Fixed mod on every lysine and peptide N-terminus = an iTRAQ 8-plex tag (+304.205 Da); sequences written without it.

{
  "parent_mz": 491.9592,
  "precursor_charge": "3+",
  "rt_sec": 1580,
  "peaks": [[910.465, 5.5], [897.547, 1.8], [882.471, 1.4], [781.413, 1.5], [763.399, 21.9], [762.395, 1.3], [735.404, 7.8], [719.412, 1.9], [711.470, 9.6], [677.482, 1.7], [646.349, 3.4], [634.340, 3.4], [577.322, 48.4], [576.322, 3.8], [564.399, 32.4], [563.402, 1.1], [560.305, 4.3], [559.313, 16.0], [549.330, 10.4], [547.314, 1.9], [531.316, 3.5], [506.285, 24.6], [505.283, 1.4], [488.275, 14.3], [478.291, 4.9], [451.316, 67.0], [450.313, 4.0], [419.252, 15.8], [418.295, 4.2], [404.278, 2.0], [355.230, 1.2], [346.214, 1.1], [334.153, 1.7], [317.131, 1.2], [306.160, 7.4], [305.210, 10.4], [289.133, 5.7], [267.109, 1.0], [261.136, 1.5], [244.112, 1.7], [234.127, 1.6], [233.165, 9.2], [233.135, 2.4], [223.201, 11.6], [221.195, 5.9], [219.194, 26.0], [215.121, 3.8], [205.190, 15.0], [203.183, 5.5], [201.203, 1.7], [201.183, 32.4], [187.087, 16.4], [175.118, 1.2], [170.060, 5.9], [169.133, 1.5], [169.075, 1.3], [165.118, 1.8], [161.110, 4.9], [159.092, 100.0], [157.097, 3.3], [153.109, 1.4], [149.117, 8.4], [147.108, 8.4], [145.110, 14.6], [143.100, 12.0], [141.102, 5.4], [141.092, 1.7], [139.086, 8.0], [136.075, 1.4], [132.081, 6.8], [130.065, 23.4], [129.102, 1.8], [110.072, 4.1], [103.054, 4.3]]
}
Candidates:
  NSAWFLK - 99%
Elemental formula: C56[13C]14H108N16[15N]2O16; Calculated monoisotopic mass: 1472.8601 Da; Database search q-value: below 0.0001; Protein: Dehydrogenase/reductase 12-like a (A0A3Q1EZH8); Measured neutral mass: 1472.856 Da; Residues the ladder does not order: none
Peak labels: 159.092 imm. W; 305.210 intact tag; 306.160 int. WF-CO; 334.153 int. WF; 419.252 b1; 451.316 y1; 478.291 a2; 488.275 b2-H2O; 506.285 b2; 549.330 a3; 559.313 b3-H2O; 564.399 y2; 577.322 b3; 711.470 y3; 735.404 a4; 763.399 b4; 882.471 a5; 897.547 y4; 910.465 b5

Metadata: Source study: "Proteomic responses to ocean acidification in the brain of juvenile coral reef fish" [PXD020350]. Species: Acanthochromis polyacanthus. Conditions of this sample: material: whole brain; time: juvenile, 5 weeks old; extract: protein, tryptic peptides, SCX fractionated; mixed channels: control and elevated CO2 (short-term, long-term, inter-generational) for sensitive and tolerant parental phenotypes. The enzyme used for digestion was trypsin. The instrument used was Q Exactive HF.